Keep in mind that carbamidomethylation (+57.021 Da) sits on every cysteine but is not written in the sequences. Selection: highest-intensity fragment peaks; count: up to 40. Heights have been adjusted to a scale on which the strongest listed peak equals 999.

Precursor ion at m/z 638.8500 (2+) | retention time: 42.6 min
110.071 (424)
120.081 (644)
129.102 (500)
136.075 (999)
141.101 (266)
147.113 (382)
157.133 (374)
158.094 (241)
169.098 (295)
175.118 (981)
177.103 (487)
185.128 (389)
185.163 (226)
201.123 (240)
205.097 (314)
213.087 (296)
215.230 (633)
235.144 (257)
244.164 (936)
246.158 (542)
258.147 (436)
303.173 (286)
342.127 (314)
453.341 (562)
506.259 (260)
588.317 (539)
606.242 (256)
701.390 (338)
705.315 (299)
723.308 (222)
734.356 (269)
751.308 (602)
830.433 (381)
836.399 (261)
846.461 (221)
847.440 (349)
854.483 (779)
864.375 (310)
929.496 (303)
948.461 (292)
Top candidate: IAYVEIGVADAR [almost certain]
Elemental formula: C57H93N15O18; Precursor mass error: +2.5 ppm; Cleavages seen: 7 of 11; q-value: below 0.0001; Precursor neutral mass: 1275.685 Da
Labelled peaks: immonium Y (136.075), a2+ (157.133), y1-NH3+ (158.094), y1+ (175.118), b2+ (185.128), y2+ (246.158), y6+ (588.317), y7+ (701.390), y8+ (830.433), y9+ (929.496)

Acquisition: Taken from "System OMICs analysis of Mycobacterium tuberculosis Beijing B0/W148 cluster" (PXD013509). Sample: Mycobacterium tuberculosis. Conditions of this sample: material: cells; medium: Middlebrook 7H9 with OADC; extract: whole-cell lysate, in-gel trypsin digest. Digestion protease: trypsin. These spectra were measured on Q Exactive.